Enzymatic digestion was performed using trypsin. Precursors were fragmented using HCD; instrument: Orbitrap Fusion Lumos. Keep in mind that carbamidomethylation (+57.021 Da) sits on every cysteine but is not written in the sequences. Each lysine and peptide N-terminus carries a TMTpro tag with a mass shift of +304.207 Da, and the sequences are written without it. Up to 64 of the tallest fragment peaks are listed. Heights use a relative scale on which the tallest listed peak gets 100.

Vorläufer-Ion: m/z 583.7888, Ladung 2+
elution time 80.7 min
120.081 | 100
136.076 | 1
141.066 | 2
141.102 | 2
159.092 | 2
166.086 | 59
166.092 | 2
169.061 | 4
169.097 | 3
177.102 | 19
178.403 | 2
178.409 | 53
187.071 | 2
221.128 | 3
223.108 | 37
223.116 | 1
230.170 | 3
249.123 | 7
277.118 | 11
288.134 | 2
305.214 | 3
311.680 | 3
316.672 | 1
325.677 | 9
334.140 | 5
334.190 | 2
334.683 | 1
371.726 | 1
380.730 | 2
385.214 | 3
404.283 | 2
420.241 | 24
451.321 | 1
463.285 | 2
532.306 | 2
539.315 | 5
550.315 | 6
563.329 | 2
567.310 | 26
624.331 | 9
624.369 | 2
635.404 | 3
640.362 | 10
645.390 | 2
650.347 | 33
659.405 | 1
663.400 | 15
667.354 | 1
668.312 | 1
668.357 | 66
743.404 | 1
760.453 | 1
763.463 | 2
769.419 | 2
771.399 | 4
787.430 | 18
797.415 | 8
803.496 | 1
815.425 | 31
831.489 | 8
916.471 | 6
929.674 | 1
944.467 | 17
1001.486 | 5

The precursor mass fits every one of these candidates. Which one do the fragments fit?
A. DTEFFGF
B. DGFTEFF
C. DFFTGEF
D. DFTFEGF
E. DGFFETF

(D)
How many b and y ions match? 6 for A, 4 for B, 5 for C, 8 for D and 5 for E.

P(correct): 99%
Fragment annotation:
166.086 → y1
223.108 → y2
420.241 → b1
567.310 → b2
668.357 → b3
815.425 → b4
944.467 → b5
1001.486 → b6
334.140 → y3-H2O
650.347 → b3-H2O
797.415 → b4-H2O
539.315 → a2
640.362 → a3
787.430 → a4
916.471 → a5
169.061 → int EG-H2O
187.071 → int EG
221.128 → int FT-CO
249.123 → int FT
277.118 → int FE
120.081 → F immonium
305.214 → tag ion